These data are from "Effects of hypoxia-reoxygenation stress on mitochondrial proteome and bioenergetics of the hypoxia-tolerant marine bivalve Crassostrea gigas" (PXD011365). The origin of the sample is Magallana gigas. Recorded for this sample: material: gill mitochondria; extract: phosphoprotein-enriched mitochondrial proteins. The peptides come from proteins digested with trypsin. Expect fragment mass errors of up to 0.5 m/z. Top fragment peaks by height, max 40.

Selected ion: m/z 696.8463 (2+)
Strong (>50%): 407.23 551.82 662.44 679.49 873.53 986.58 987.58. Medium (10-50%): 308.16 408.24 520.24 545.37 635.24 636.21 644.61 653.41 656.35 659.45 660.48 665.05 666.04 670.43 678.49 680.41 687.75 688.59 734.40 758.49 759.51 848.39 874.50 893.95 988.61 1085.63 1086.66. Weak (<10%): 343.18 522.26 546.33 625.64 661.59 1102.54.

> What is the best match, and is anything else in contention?
- M[Oxidation]C[Carbamidomethyl]VLDVNPTSLK - very strong, 99%

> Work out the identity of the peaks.
308.16 (b(2)), 407.23 (b(3)), 408.24 (b(3) M+1), 520.24 (b(4)), 545.37 (y(5)), 546.33 (y(5) M+1), 635.24 (b(5)), 636.21 (b(5) M+1), 659.45 (y(6)), 660.48 (y(6) M+1), 687.75 (parent-H2O++), 734.40 (b(6)), 758.49 (y(7)), 759.51 (y(7) M+1), 848.39 (b(7)), 873.53 (y(8)), 874.50 (y(8) M+1), 986.58 (y(9)), 987.58 (y(9) M+1), 1085.63 (y(10)), 1086.66 (y(10) M+1)

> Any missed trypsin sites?
No, none.